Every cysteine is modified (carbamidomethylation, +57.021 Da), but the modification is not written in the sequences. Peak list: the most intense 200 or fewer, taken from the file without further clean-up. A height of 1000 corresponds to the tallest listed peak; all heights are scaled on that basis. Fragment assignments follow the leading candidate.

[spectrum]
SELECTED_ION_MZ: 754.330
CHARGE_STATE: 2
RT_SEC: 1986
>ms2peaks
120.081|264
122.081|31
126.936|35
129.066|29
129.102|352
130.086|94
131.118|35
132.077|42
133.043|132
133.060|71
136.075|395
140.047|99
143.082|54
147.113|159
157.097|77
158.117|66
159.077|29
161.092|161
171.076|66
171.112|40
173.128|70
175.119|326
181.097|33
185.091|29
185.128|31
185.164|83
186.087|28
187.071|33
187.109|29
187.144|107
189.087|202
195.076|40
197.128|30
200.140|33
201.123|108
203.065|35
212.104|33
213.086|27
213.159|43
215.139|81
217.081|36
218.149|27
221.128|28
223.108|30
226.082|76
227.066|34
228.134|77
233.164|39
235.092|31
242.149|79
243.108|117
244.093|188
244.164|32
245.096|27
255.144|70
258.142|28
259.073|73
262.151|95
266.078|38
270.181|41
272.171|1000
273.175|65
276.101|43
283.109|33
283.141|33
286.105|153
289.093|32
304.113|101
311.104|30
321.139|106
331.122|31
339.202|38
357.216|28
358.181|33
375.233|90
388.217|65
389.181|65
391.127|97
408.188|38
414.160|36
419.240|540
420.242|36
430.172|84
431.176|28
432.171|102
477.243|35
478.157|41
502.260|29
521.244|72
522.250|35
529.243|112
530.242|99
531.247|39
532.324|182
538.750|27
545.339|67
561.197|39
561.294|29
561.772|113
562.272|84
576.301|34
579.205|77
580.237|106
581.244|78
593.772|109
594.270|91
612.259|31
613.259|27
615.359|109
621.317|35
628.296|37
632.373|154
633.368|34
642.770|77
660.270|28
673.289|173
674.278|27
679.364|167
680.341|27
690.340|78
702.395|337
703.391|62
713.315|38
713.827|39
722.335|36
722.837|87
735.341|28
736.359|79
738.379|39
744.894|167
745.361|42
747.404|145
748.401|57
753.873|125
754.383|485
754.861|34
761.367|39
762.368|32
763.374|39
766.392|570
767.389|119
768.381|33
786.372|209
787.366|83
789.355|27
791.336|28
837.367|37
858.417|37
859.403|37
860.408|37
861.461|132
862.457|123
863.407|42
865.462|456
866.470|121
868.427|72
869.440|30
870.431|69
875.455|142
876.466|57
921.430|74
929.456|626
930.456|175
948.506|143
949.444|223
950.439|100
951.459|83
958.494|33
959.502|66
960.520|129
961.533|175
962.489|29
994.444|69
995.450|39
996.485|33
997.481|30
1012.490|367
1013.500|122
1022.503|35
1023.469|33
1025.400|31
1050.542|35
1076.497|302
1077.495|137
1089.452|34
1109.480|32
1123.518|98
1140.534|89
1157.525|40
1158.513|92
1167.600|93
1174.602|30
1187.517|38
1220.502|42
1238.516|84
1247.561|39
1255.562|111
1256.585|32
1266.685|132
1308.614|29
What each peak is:
175.119  y1+ +R
272.171  y2+ +P
419.240  y3+ +F
532.324  y4+ +I
679.364  y5+ +M[+15.9949]
766.392  y6+ +S
929.456  y7+ +Y
1076.497  y8+ +M[+15.9949]
538.750  y8++
189.087  b2+ +TS
304.113  b3+ +D
432.171  b4+ +Q
579.205  b5+ +M[+15.9949]
255.144  y2-NH3+
615.359  y5-CH4SO+
702.395  y6-CH4SO+
865.462  y7-CH4SO+
1012.490  y8-CH4SO+
1187.517  y9-NH3+
593.772  y9-H2O++
171.076  b2-H2O+
286.105  b3-H2O+
414.160  b4-H2O+
561.197  b5-H2O+
161.092  a2+
722.335  parent-CH4SO++
331.122  int(SDQ)
391.127  int(DQM[+15.9949])
478.157  int(SDQM[+15.9949])
120.081  imm F
136.075  imm Y
273.175  y2+ iso1
420.242  y3+ iso1
594.270  y9-H2O++ iso1
767.389  y6+ iso1
866.470  y7-CH4SO+ iso1
930.456  y7+ iso1
1013.500  y8-CH4SO+ iso1
1077.495  y8+ iso1
Ranked matches: {"TSDQM[+15.9949]YSM[+15.9949]IFPR": "99%"}
Mods: oxidation on M5 and oxidation on M8
Chemical formula: C64H98N16O22S2
Calculated mass: 1506.6483 Da
Share of listed intensity explained: 42%
Cleavages seen: 10 of 11

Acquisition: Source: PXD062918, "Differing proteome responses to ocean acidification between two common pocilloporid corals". Biological source: Stylophora pistillata. The sample: material: whole body tissue; treatment: seawater pCO2 ~940 ppm; time: 62 days; medium: seawater at 28 C; method: Q Exactive HF, label-free. For digestion, trypsin was used. Fragmentation = HCD.